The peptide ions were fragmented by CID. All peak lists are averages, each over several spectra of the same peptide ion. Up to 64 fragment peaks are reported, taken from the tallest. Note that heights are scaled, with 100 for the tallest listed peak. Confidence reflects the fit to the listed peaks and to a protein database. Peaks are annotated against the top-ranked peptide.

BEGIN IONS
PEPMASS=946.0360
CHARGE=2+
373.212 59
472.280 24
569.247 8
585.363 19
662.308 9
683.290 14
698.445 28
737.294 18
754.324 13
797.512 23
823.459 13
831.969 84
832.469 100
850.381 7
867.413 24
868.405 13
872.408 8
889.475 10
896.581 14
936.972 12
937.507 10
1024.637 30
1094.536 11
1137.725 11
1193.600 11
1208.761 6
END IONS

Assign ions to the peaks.
y3 +PTR: 373.212
y4 +V: 472.280
y5 +L: 585.363
y6 +I: 698.445
y7 +V: 797.512
y8 +V: 896.581
y9 +Q: 1024.637
y10 +I: 1137.725
y11 +A: 1208.761
y15++: 831.969
y16++ +D: 889.475
b5: 569.247
b6 +N: 683.290
b7 +A: 754.324
b8 +I: 867.413
b10 +QV: 1094.536
b11 +V: 1193.600
y15-NH3++: 823.459
b7-NH3: 737.294
b8-NH3: 850.381
parent-NH3++: 937.507
y15++ 13C: 832.469
b8 13C: 868.405

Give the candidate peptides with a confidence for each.
IDPENNAIQVVILVPTR
Assignment confidence: 99%
Lower-ranked matches: none close

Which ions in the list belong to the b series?
b5, b6, b7, b8, b10 and b11.

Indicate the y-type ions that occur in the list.
y3, y4, y5, y6, y7, y8, y9, y10, y11, y15 and y16.

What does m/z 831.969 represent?
Peak at m/z 831.969, assigned y15++: the last 15 residues (PENNAIQVVILVPTR), charge 2+.